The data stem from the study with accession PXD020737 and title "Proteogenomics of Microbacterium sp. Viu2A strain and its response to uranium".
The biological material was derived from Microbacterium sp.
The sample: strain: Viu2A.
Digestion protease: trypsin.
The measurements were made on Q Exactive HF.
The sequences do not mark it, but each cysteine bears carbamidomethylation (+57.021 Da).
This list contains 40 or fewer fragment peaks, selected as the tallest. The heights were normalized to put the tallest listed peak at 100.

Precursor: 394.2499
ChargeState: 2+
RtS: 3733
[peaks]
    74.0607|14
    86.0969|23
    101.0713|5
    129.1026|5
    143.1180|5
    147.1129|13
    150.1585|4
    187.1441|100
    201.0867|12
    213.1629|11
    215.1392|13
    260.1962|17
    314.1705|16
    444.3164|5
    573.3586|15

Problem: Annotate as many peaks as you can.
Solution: 74.0607 [a1], 86.0969 [Imm-L/I], 129.1026 [y1-H2O], 147.1129 [y1], 187.1441 [a2], 201.0867 [int. EA], 215.1392 [b2], 260.1962 [y2], 314.1705 [int. LEA], 444.3164 [y4], 573.3586 [y5]

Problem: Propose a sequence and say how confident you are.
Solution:
#1 TLEALLK - strong
#2 TLEALIK - very weak
I/L variants: identical fragment masses.

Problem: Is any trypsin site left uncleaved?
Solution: None.

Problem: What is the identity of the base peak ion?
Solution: The peak at m/z 187.1441 is the ion a2, which here means the first 2 residues (TL), charge 1+, minus CO.

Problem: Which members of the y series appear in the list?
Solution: y1, y2, y4 and y5.

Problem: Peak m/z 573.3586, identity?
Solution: The signal at m/z 573.3586 corresponds to y5, namely the last 5 residues (EALLK), charge 1+.